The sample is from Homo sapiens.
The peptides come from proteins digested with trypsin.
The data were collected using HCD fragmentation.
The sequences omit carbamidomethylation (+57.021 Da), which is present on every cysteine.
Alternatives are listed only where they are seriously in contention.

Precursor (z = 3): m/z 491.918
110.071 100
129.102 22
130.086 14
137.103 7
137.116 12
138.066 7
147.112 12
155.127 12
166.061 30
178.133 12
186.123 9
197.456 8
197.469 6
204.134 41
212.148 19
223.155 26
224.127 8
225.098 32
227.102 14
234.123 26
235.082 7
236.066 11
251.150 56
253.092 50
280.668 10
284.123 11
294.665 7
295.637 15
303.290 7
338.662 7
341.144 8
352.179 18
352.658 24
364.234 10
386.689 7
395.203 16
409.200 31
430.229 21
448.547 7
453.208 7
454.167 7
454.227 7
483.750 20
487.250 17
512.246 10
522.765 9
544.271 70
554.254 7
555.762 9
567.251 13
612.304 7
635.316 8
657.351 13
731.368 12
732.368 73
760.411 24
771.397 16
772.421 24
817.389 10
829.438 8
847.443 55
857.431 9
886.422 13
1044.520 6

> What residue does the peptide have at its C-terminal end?
Lysine, i.e. K.

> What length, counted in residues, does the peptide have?
14 amino acid residues.

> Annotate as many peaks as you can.
110.071 immonium H | 129.102 y1-H2O | 130.086 y1-NH3 | 147.112 y1 | 186.123 y2-H2O | 204.134 y2 | 223.155 a2 | 225.098 int. SH | 227.102 int. PE | 251.150 b2 | 253.092 int. HD | 284.123 int. GPE | 294.665 b5++ | 341.144 int. GGPE | 352.179 b6++ | 364.234 b3 | 409.200 b7++ | 430.229 y4 | 453.208 int. ISHD | 454.167 int. SHDN | 454.227 y13+++ | 487.250 y5 | 512.246 y10++ | 522.765 b10++ | 544.271 y6 | 555.762 y11++ | 612.304 y12++ | 657.351 y7 | 771.397 y8 | 817.389 b7 | 886.422 y9 | 1044.520 b10

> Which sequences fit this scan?
LHISHDNIGGPEGK
Probability correct: 99%